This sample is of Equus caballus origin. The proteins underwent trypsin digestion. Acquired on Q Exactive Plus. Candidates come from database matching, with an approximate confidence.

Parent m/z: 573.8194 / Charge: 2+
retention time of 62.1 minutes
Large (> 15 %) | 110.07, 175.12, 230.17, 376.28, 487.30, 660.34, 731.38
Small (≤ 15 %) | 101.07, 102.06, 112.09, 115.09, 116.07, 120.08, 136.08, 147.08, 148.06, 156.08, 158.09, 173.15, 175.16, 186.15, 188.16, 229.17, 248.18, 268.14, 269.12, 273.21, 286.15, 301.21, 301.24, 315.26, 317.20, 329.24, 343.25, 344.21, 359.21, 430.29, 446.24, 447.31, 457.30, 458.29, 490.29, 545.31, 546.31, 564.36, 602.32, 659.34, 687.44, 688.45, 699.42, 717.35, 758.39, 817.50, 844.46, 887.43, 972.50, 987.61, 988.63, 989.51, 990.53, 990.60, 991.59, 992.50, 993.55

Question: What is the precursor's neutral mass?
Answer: 1145.624 Da, where the mass equals 2 times (m/z − 1.00728).

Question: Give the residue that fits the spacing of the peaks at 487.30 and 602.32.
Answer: The peaks are 115.02 apart, matching aspartate (D) with residue mass 115.03.

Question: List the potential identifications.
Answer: {"(tmt)-SIDDALQR": "99%"}

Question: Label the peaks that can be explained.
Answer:
| m/z | ion |
|---|---|
| 101.07 | Imm-Q |
| 112.09 | Imm-R-NH3 |
| 158.09 | y1-NH3 |
| 175.12 | y1 |
| 230.17 | intact tag |
| 286.15 | y2-NH3 |
| 317.20 | b1 |
| 430.29 | b2 |
| 487.30 | y4 |
| 545.31 | b3 |
| 602.32 | y5 |
| 660.34 | b4 |
| 717.35 | y6 |
| 731.38 | b5 |
| 844.46 | b6 |

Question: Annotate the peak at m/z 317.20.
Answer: The ion at m/z 317.20 is b1, corresponding to the first residue (S), charge 1+.